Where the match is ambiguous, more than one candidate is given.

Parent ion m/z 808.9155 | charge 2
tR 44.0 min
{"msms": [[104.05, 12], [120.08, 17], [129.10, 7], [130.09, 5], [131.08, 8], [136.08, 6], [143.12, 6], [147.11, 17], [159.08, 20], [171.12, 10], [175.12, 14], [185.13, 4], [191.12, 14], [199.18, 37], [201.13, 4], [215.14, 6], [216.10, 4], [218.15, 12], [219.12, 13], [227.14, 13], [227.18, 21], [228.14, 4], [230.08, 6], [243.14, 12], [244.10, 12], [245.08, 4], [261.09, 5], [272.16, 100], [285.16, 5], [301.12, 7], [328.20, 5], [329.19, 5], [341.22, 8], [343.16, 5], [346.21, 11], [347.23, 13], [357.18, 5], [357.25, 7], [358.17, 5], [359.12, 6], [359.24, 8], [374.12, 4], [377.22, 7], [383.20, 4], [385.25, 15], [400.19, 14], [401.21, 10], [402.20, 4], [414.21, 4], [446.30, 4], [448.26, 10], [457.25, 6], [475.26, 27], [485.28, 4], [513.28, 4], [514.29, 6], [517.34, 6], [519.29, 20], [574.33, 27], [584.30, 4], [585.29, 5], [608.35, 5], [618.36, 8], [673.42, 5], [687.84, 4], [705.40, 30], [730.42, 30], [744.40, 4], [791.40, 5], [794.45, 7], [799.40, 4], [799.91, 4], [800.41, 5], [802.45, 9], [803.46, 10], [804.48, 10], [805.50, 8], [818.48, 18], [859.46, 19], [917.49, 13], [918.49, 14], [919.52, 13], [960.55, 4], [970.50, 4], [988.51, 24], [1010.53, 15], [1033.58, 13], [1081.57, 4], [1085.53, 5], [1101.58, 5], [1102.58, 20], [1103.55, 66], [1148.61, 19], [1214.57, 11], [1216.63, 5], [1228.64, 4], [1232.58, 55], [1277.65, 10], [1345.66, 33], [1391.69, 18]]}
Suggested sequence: SAIIEDEEGVVEQAK (99%)
Modifications: none
Monoisotopic mass: 1615.7941 Da
Precursor mass error: +13.8 ppm
Explained intensity: 40%
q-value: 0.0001
Protein: ATP-binding cassette domain-containing protein (KII88_05355, A0AB35FZ86)
Neutral mass: 1615.816 Da
Order not shown by the fragments: S1-A2, G9-V10
Peak identities:
y1-H2O 129.10
y1-NH3 130.09
a2 131.08
y1 147.11
b2 159.08
y2-NH3 201.13
y2 218.15
b3 272.16
y3-H2O 328.20
y3-NH3 329.19
y3 346.21
VEQ internal 357.18
a4 357.25
IED internal 358.17
EDE internal 374.12
b4 385.25
y4-H2O 457.25
y4 475.26
b5 514.29
y5 574.33
y7 730.42
precursor-H2O^2 799.91
precursor-NH3^2 800.41
y8 859.46
y9-H2O 970.50
y9 988.51
y10-H2O 1085.53
y11-H2O 1214.57
y11 1232.58
y12 1345.66

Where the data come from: Conditions of this sample: material: bacterial cells; medium: meat simulation medium; time: exponential growth phase. Enzyme used for proteolysis: trypsin. Run on Q Exactive HF-X, fragmented with HCD.